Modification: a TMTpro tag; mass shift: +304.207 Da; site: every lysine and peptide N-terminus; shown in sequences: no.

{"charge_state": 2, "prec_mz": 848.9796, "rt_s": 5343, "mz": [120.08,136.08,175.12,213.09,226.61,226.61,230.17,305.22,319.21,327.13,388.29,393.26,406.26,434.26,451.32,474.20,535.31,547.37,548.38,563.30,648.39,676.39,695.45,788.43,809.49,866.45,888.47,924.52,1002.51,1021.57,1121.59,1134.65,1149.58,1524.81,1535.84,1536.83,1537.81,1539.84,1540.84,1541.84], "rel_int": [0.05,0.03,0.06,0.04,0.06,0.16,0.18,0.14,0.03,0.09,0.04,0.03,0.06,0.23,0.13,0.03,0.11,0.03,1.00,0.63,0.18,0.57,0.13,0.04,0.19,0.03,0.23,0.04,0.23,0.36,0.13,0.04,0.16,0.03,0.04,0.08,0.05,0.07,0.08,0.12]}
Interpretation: EELPDNFPK
Confidence in the match: 0.99
PTMs: only the fixed ones
Calculated monoisotopic mass: 1695.9329 Da
Error: +6.9 ppm
Explained intensity: 80%
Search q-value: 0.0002
Protein: Guanylate cyclase soluble subunit alpha-2 (Gucy1a2, F8VQK3)
Protein positions: 678-686
Observed mass: 1695.945 Da
Fragment assignments: {"120.08": "imm F", "213.09": "PD internal", "305.22": "intact tag", "327.13": "PDN internal", "406.26": "a1", "434.26": "b1", "451.32": "y1", "474.20": "PDNF internal", "535.31": "a2", "548.38": "y2", "563.30": "b2", "648.39": "a3", "676.39": "b3", "695.45": "y3", "809.49": "y4", "888.47": "b5", "924.52": "y5", "1002.51": "b6", "1021.57": "y6", "1121.59": "a7", "1134.65": "y7", "1149.58": "b7"}

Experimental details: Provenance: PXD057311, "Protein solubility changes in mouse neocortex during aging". Source species: Mus musculus. The study examines how protein solubility changes in mouse neocortex during aging, profiling the insoluble proteome (insolubilome) as a readout of proteostasis. Neocortex tissue fractions from mice of different ages were labelled with 18-plex TMT, pooled and fractionated, so every run contains all conditions. Neocortex tissue fractions run on short gels, in-gel trypsin digestion, TMT 18-plex labelling, pooling, basic pH reverse phase fractionation, nano C18 LC-MS/MS (90 min gradient) in data-dependent HCD mode on an Orbitrap. Experimental condition: run type: fraction series; material: neocortex; fraction: basic pH fraction 54. The proteins had been digested by trypsin. Instrument: Orbitrap Exploris 480; fragmentation: HCD.